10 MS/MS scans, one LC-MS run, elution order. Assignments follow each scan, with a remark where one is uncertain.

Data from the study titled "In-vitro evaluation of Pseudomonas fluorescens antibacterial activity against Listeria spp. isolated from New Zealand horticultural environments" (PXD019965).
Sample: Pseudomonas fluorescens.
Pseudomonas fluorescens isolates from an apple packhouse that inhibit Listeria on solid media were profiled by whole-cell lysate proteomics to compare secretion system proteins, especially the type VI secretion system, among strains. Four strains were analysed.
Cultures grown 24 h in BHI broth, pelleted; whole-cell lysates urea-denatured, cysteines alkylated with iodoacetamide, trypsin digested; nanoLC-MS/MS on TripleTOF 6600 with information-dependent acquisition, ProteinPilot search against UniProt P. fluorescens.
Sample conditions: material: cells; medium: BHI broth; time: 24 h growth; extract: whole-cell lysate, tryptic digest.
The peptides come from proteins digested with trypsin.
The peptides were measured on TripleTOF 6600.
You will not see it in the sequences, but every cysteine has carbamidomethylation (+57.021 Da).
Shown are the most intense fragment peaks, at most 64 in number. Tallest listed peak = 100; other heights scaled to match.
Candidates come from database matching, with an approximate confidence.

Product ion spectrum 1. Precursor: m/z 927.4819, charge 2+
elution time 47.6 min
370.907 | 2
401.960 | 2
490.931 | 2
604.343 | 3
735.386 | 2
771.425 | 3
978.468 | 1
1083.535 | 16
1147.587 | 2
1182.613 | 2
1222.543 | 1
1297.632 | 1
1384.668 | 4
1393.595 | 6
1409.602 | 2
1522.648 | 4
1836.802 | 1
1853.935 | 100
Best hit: IVEKSDVPALQNCPQR (prob. 90%)
Peaks accounted for:
370.907 | 2 ?
401.960 | 2 ?
490.931 | 2 ?
604.343 | 3 ?
735.386 | 2 ?
771.425 | 3 b7
978.468 | 1 ?
1083.535 | 16 y9
1147.587 | 2 ?
1182.613 | 2 y10
1222.543 | 1 ?
1297.632 | 1 y11
1384.668 | 4 y12
1393.595 | 6 ?
1409.602 | 2 ?
1522.648 | 4 ?
1836.802 | 1 ?
1853.935 | 100 ?

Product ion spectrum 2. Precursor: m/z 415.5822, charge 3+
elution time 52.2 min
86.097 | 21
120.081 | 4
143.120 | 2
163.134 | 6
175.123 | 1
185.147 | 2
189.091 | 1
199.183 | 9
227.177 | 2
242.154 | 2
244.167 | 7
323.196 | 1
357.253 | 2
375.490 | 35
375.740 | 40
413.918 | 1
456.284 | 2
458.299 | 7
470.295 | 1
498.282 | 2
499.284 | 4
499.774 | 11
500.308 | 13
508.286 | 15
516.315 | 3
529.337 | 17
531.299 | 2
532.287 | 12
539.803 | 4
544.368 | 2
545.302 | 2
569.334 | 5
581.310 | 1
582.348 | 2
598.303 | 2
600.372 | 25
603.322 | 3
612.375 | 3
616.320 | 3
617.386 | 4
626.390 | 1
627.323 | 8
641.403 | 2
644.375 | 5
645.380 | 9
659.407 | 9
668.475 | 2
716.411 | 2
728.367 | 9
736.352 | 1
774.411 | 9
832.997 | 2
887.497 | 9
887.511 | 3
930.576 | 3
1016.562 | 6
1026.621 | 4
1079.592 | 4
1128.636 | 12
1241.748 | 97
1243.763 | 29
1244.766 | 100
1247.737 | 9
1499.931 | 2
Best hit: FQKGAIAATLPK (prob. 99%)
Peaks accounted for:
86.097 | 21 L/I immonium
120.081 | 4 F immonium
143.120 | 2 ?
163.134 | 6 ?
175.123 | 1 ?
185.147 | 2 ?
189.091 | 1 ?
199.183 | 9 ?
227.177 | 2 ?
242.154 | 2 ?
244.167 | 7 y2
323.196 | 1 ?
357.253 | 2 y3
375.490 | 35 ?
375.740 | 40 ?
413.918 | 1 ?
456.284 | 2 ?
458.299 | 7 y4
470.295 | 1 ?
498.282 | 2 ?
499.284 | 4 ?
499.774 | 11 ?
500.308 | 13 ?
508.286 | 15 ?
516.315 | 3 ?
529.337 | 17 y5
531.299 | 2 ?
532.287 | 12 b5
539.803 | 4 ?
544.368 | 2 ?
545.302 | 2 ?
569.334 | 5 ?
581.310 | 1 ?
582.348 | 2 ?
598.303 | 2 ?
600.372 | 25 y6
603.322 | 3 ?
612.375 | 3 ?
616.320 | 3 ?
617.386 | 4 ?
626.390 | 1 ?
627.323 | 8 ?
641.403 | 2 ?
644.375 | 5 ?
645.380 | 9 b6
659.407 | 9 ?
668.475 | 2 ?
716.411 | 2 b7
728.367 | 9 ?
736.352 | 1 ?
774.411 | 9 ?
832.997 | 2 ?
887.497 | 9 ?
887.511 | 3 ?
930.576 | 3 ?
1016.562 | 6 ?
1026.621 | 4 ?
1079.592 | 4 ?
1128.636 | 12 ?
1241.748 | 97 ?
1243.763 | 29 ?
1244.766 | 100 ?
1247.737 | 9 ?
1499.931 | 2 ?

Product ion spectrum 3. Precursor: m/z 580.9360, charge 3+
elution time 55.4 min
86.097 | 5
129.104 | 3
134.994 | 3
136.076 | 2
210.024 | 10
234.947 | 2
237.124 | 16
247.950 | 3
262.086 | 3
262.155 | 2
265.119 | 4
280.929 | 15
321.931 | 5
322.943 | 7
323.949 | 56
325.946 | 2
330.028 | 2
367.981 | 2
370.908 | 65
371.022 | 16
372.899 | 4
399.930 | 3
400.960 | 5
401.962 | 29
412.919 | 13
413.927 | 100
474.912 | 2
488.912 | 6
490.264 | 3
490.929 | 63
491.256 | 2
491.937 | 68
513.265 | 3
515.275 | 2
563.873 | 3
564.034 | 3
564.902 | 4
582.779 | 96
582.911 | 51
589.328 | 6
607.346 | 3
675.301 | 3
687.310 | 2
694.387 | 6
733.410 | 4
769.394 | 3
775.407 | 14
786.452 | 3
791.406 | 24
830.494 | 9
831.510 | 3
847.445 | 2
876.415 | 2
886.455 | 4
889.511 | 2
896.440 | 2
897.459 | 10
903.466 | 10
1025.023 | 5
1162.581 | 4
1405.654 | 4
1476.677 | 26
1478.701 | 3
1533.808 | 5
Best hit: TYAQFSDHPAYDAVR (prob. 60%); alternatively none of these (prob. 40%)
Peaks accounted for:
86.097 | 5 ?
129.104 | 3 ?
134.994 | 3 ?
136.076 | 2 Y immonium
210.024 | 10 ?
234.947 | 2 ?
237.124 | 16 a2
247.950 | 3 ?
262.086 | 3 ?
262.155 | 2 ?
265.119 | 4 b2
280.929 | 15 ?
321.931 | 5 ?
322.943 | 7 ?
323.949 | 56 ?
325.946 | 2 ?
330.028 | 2 ?
367.981 | 2 ?
370.908 | 65 ?
371.022 | 16 ?
372.899 | 4 ?
399.930 | 3 ?
400.960 | 5 ?
401.962 | 29 ?
412.919 | 13 ?
413.927 | 100 ?
474.912 | 2 ?
488.912 | 6 ?
490.264 | 3 ?
490.929 | 63 ?
491.256 | 2 ?
491.937 | 68 ?
513.265 | 3 ?
515.275 | 2 ?
563.873 | 3 ?
564.034 | 3 ?
564.902 | 4 ?
582.779 | 96 ?
582.911 | 51 ?
589.328 | 6 ?
607.346 | 3 ?
675.301 | 3 ?
687.310 | 2 ?
694.387 | 6 ?
733.410 | 4 ?
769.394 | 3 ?
775.407 | 14 ?
786.452 | 3 ?
791.406 | 24 y7
830.494 | 9 ?
831.510 | 3 ?
847.445 | 2 ?
876.415 | 2 ?
886.455 | 4 ?
889.511 | 2 ?
896.440 | 2 ?
897.459 | 10 ?
903.466 | 10 ?
1025.023 | 5 ?
1162.581 | 4 ?
1405.654 | 4 y12
1476.677 | 26 y13
1478.701 | 3 ?
1533.808 | 5 ?

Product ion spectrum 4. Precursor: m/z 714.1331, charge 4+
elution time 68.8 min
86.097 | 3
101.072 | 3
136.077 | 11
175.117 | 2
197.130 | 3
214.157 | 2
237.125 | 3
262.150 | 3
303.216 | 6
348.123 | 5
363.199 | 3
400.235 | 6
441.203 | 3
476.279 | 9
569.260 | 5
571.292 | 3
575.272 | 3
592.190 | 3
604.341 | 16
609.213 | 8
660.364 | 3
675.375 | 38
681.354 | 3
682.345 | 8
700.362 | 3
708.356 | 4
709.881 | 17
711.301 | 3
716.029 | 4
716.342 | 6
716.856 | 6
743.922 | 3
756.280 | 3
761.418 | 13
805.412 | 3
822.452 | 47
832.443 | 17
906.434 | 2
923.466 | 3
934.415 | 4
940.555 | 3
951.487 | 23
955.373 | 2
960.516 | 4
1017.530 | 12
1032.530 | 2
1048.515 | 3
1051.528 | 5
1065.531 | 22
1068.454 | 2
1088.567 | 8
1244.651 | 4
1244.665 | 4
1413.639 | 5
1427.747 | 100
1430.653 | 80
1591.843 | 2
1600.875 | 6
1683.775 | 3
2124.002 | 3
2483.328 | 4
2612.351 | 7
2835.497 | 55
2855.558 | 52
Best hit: QLESQLLEQGKQQVGVAGQATELDKR (prob. 90%)
Peaks accounted for:
86.097 | 3 L/I immonium
101.072 | 3 a1
136.077 | 11 ?
175.117 | 2 y1
197.130 | 3 ?
214.157 | 2 a2
237.125 | 3 ?
262.150 | 3 ?
303.216 | 6 y2
348.123 | 5 ?
363.199 | 3 ?
400.235 | 6 y3-H2O
441.203 | 3 b4-NH3
476.279 | 9 ?
569.260 | 5 b5-NH3
571.292 | 3 ?
575.272 | 3 ?
592.190 | 3 ?
604.341 | 16 ?
609.213 | 8 ?
660.364 | 3 y5
675.375 | 38 ?
681.354 | 3 y19³⁺
682.345 | 8 b6-NH3
700.362 | 3 ?
708.356 | 4 ?
709.881 | 17 p-NH3⁴⁺
711.301 | 3 ?
716.029 | 4 ?
716.342 | 6 ?
716.856 | 6 ?
743.922 | 3 ?
756.280 | 3 ?
761.418 | 13 y6
805.412 | 3 ?
822.452 | 47 ?
832.443 | 17 y7
906.434 | 2 ?
923.466 | 3 b8-H2O
934.415 | 4 ?
940.555 | 3 ?
951.487 | 23 ?
955.373 | 2 ?
960.516 | 4 y8
1017.530 | 12 y9
1032.530 | 2 ?
1048.515 | 3 ?
1051.528 | 5 b9-H2O
1065.531 | 22 ?
1068.454 | 2 ?
1088.567 | 8 y10
1244.651 | 4 ?
1244.665 | 4 y12
1413.639 | 5 ?
1427.747 | 100 ?
1430.653 | 80 ?
1591.843 | 2 b14-H2O
1600.875 | 6 ?
1683.775 | 3 ?
2124.002 | 3 ?
2483.328 | 4 y23
2612.351 | 7 y24
2835.497 | 55 ?
2855.558 | 52 ?

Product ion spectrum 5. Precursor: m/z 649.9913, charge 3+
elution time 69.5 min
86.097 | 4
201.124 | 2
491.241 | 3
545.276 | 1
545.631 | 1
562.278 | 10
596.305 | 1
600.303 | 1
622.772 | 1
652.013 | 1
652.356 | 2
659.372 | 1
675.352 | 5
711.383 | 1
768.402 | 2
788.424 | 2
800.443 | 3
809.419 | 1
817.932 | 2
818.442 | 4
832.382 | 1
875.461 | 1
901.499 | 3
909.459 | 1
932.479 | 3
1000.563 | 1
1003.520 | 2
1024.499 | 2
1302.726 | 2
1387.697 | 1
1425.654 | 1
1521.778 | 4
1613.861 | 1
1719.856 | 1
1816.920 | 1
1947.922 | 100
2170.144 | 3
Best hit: DLSQTADTLAGSGQEVVTR (prob. 90%)
Peaks accounted for:
86.097 | 4 L/I immonium
201.124 | 2 a2
491.241 | 3 ?
545.276 | 1 ?
545.631 | 1 ?
562.278 | 10 ?
596.305 | 1 ?
600.303 | 1 ?
622.772 | 1 ?
652.013 | 1 ?
652.356 | 2 ?
659.372 | 1 ?
675.352 | 5 ?
711.383 | 1 ?
768.402 | 2 ?
788.424 | 2 y7
800.443 | 3 ?
809.419 | 1 ?
817.932 | 2 ?
818.442 | 4 ?
832.382 | 1 b8
875.461 | 1 y8
901.499 | 3 ?
909.459 | 1 ?
932.479 | 3 y9
1000.563 | 1 ?
1003.520 | 2 y10
1024.499 | 2 ?
1302.726 | 2 ?
1387.697 | 1 ?
1425.654 | 1 ?
1521.778 | 4 ?
1613.861 | 1 ?
1719.856 | 1 y17
1816.920 | 1 ?
1947.922 | 100 ?
2170.144 | 3 ?

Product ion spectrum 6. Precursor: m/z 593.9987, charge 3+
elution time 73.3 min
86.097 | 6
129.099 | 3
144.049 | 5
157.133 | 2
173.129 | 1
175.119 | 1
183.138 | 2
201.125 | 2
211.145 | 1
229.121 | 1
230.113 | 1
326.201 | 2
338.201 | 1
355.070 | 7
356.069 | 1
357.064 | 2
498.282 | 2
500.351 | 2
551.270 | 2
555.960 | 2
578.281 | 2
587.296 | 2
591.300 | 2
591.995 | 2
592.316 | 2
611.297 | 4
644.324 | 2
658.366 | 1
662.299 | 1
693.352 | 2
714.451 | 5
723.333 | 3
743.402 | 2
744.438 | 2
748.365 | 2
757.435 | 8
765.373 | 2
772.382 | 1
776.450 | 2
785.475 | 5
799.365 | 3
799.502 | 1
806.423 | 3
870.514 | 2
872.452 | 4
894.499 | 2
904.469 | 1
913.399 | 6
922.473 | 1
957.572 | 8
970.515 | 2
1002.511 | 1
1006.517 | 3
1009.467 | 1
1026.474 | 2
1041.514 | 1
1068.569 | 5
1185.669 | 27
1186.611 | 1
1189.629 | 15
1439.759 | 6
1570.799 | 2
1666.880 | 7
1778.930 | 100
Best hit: IDELIKPVFDAYTKK (prob. 90%)
Peaks accounted for:
86.097 | 6 L/I immonium
129.099 | 3 ?
144.049 | 5 ?
157.133 | 2 ?
173.129 | 1 ?
175.119 | 1 ?
183.138 | 2 ?
201.125 | 2 a2
211.145 | 1 ?
229.121 | 1 b2
230.113 | 1 ?
326.201 | 2 ?
338.201 | 1 ?
355.070 | 7 ?
356.069 | 1 ?
357.064 | 2 ?
498.282 | 2 ?
500.351 | 2 ?
551.270 | 2 ?
555.960 | 2 ?
578.281 | 2 ?
587.296 | 2 ?
591.300 | 2 ?
591.995 | 2 ?
592.316 | 2 ?
611.297 | 4 ?
644.324 | 2 ?
658.366 | 1 ?
662.299 | 1 ?
693.352 | 2 ?
714.451 | 5 ?
723.333 | 3 ?
743.402 | 2 ?
744.438 | 2 ?
748.365 | 2 ?
757.435 | 8 ?
765.373 | 2 ?
772.382 | 1 ?
776.450 | 2 y13²⁺
785.475 | 5 ?
799.365 | 3 ?
799.502 | 1 ?
806.423 | 3 ?
870.514 | 2 ?
872.452 | 4 y7
894.499 | 2 ?
904.469 | 1 ?
913.399 | 6 ?
922.473 | 1 ?
957.572 | 8 ?
970.515 | 2 ?
1002.511 | 1 ?
1006.517 | 3 ?
1009.467 | 1 ?
1026.474 | 2 ?
1041.514 | 1 ?
1068.569 | 5 y9
1185.669 | 27 ?
1186.611 | 1 ?
1189.629 | 15 ?
1439.759 | 6 ?
1570.799 | 2 ?
1666.880 | 7 y14
1778.930 | 100 ?

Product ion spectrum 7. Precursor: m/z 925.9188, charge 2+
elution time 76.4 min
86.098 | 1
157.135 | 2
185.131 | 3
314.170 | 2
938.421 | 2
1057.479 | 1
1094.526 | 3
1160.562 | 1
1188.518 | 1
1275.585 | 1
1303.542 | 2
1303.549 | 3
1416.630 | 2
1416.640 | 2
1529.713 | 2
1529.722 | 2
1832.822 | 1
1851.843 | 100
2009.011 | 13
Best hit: ALEMMDKHTMDLLSSE (prob. 90%)
Peaks accounted for:
86.098 | 1 L/I immonium
157.135 | 2 a2
185.131 | 3 b2
314.170 | 2 b3
938.421 | 2 b8-H2O
1057.479 | 1 b9
1094.526 | 3 ?
1160.562 | 1 y10
1188.518 | 1 b10
1275.585 | 1 y11
1303.542 | 2 ?
1303.549 | 3 b11
1416.630 | 2 b12
1416.640 | 2 ?
1529.713 | 2 b13
1529.722 | 2 ?
1832.822 | 1 ?
1851.843 | 100 ?
2009.011 | 13 ?

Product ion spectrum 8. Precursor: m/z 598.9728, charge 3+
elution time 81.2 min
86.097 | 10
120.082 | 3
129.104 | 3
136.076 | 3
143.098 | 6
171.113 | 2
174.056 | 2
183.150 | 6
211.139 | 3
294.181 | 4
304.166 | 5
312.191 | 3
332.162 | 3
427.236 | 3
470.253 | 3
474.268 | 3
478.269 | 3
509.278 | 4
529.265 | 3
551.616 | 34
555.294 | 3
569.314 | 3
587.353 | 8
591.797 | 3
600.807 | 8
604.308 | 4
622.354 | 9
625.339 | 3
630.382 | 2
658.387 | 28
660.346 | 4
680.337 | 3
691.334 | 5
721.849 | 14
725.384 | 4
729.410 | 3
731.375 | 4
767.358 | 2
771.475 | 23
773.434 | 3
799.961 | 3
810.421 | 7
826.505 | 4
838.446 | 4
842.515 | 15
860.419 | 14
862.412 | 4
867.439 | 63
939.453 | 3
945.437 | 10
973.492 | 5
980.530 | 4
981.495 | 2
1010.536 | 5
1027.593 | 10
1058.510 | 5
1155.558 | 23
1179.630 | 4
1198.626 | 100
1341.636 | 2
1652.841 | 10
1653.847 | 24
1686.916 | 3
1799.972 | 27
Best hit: AAPITWPIGCYRDFK (prob. 90%)
Peaks accounted for:
86.097 | 10 L/I immonium
120.082 | 3 F immonium
129.104 | 3 y1-H2O
136.076 | 3 Y immonium
143.098 | 6 ?
171.113 | 2 ?
174.056 | 2 ?
183.150 | 6 ?
211.139 | 3 ?
294.181 | 4 y2
304.166 | 5 ?
312.191 | 3 ?
332.162 | 3 ?
427.236 | 3 ?
470.253 | 3 ?
474.268 | 3 ?
478.269 | 3 ?
509.278 | 4 ?
529.265 | 3 ?
551.616 | 34 y13³⁺
555.294 | 3 ?
569.314 | 3 ?
587.353 | 8 ?
591.797 | 3 ?
600.807 | 8 ?
604.308 | 4 ?
622.354 | 9 ?
625.339 | 3 ?
630.382 | 2 ?
658.387 | 28 ?
660.346 | 4 ?
680.337 | 3 ?
691.334 | 5 ?
721.849 | 14 y11²⁺
725.384 | 4 ?
729.410 | 3 ?
731.375 | 4 ?
767.358 | 2 ?
771.475 | 23 ?
773.434 | 3 ?
799.961 | 3 ?
810.421 | 7 ?
826.505 | 4 ?
838.446 | 4 ?
842.515 | 15 ?
860.419 | 14 ?
862.412 | 4 ?
867.439 | 63 ?
939.453 | 3 ?
945.437 | 10 y7
973.492 | 5 ?
980.530 | 4 ?
981.495 | 2 ?
1010.536 | 5 ?
1027.593 | 10 ?
1058.510 | 5 y8
1155.558 | 23 y9
1179.630 | 4 ?
1198.626 | 100 ?
1341.636 | 2 y10
1652.841 | 10 y13
1653.847 | 24 ?
1686.916 | 3 ?
1799.972 | 27 ?
Likely co-fragmented peptide: GIGQAIALELGR/2 at m/z 599.35, with b2 171.11, y4 474.27, y5 587.35, y6 658.39, y7 771.48, y8 842.52, y10 1027.59

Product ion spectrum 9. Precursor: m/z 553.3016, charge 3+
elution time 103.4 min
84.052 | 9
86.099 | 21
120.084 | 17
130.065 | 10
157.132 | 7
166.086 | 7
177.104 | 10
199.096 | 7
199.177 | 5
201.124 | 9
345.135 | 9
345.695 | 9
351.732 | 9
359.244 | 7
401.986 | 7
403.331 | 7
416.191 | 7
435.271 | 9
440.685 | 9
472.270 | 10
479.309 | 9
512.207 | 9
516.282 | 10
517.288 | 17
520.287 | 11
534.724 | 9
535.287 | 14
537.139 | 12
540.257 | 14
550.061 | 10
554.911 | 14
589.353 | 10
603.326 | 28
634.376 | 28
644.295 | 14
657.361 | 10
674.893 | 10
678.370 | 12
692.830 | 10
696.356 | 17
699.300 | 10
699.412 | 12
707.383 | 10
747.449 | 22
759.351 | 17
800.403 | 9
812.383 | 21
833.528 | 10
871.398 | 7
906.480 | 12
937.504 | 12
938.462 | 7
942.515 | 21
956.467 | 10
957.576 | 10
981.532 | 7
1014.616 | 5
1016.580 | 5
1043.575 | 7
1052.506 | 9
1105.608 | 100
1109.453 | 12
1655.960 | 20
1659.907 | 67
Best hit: SQEAIDPAVLQALFR (prob. 90%)
Peaks accounted for:
84.052 | 9 ?
86.099 | 21 L/I immonium
120.084 | 17 F immonium
130.065 | 10 ?
157.132 | 7 ?
166.086 | 7 ?
177.104 | 10 ?
199.096 | 7 ?
199.177 | 5 ?
201.124 | 9 ?
345.135 | 9 b3
345.695 | 9 ?
351.732 | 9 ?
359.244 | 7 ?
401.986 | 7 ?
403.331 | 7 ?
416.191 | 7 ?
435.271 | 9 y3
440.685 | 9 ?
472.270 | 10 ?
479.309 | 9 ?
512.207 | 9 ?
516.282 | 10 ?
517.288 | 17 ?
520.287 | 11 ?
534.724 | 9 ?
535.287 | 14 ?
537.139 | 12 ?
540.257 | 14 ?
550.061 | 10 ?
554.911 | 14 ?
589.353 | 10 ?
603.326 | 28 ?
634.376 | 28 y5
644.295 | 14 b6
657.361 | 10 ?
674.893 | 10 ?
678.370 | 12 ?
692.830 | 10 ?
696.356 | 17 ?
699.300 | 10 ?
699.412 | 12 ?
707.383 | 10 ?
747.449 | 22 y6
759.351 | 17 ?
800.403 | 9 ?
812.383 | 21 b8
833.528 | 10 ?
871.398 | 7 ?
906.480 | 12 ?
937.504 | 12 ?
938.462 | 7 ?
942.515 | 21 ?
956.467 | 10 ?
957.576 | 10 ?
981.532 | 7 ?
1014.616 | 5 y9
1016.580 | 5 ?
1043.575 | 7 ?
1052.506 | 9 ?
1105.608 | 100 ?
1109.453 | 12 ?
1655.960 | 20 ?
1659.907 | 67 ?

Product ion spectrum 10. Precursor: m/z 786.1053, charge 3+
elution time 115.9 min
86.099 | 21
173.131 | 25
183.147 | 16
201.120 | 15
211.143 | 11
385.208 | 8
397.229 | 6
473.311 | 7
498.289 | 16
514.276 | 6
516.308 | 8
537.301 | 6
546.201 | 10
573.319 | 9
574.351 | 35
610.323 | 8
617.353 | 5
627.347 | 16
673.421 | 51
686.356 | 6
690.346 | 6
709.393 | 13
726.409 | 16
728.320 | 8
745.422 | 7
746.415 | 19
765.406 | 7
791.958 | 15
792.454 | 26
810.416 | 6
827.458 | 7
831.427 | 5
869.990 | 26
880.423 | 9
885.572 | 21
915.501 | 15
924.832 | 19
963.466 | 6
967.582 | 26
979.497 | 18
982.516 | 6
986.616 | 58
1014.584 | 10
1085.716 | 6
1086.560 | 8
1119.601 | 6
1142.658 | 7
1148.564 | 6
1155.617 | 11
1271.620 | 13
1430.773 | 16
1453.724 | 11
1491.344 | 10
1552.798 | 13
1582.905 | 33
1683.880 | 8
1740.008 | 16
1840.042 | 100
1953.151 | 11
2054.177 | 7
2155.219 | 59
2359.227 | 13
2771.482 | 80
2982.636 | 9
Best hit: QASGAVLVTVDDDVTVLVTVVGAK (prob. 90%)
Peaks accounted for:
86.099 | 21 L/I immonium
173.131 | 25 ?
183.147 | 16 ?
201.120 | 15 y2-NH3
211.143 | 11 ?
385.208 | 8 ?
397.229 | 6 ?
473.311 | 7 y5
498.289 | 16 ?
514.276 | 6 ?
516.308 | 8 ?
537.301 | 6 ?
546.201 | 10 ?
573.319 | 9 ?
574.351 | 35 y6
610.323 | 8 b7-NH3
617.353 | 5 ?
627.347 | 16 b7
673.421 | 51 y7
686.356 | 6 ?
690.346 | 6 ?
709.393 | 13 b8-NH3
726.409 | 16 b8
728.320 | 8 ?
745.422 | 7 ?
746.415 | 19 ?
765.406 | 7 ?
791.958 | 15 ?
792.454 | 26 ?
810.416 | 6 ?
827.458 | 7 b9
831.427 | 5 ?
869.990 | 26 ?
880.423 | 9 ?
885.572 | 21 y9
915.501 | 15 ?
924.832 | 19 ?
963.466 | 6 ?
967.582 | 26 ?
979.497 | 18 ?
982.516 | 6 ?
986.616 | 58 y10
1014.584 | 10 ?
1085.716 | 6 ?
1086.560 | 8 ?
1119.601 | 6 ?
1142.658 | 7 ?
1148.564 | 6 ?
1155.617 | 11 ?
1271.620 | 13 b13
1430.773 | 16 y14
1453.724 | 11 b15-H2O
1491.344 | 10 ?
1552.798 | 13 b16-H2O
1582.905 | 33 ?
1683.880 | 8 b17
1740.008 | 16 ?
1840.042 | 100 ?
1953.151 | 11 ?
2054.177 | 7 ?
2155.219 | 59 ?
2359.227 | 13 ?
2771.482 | 80 ?
2982.636 | 9 ?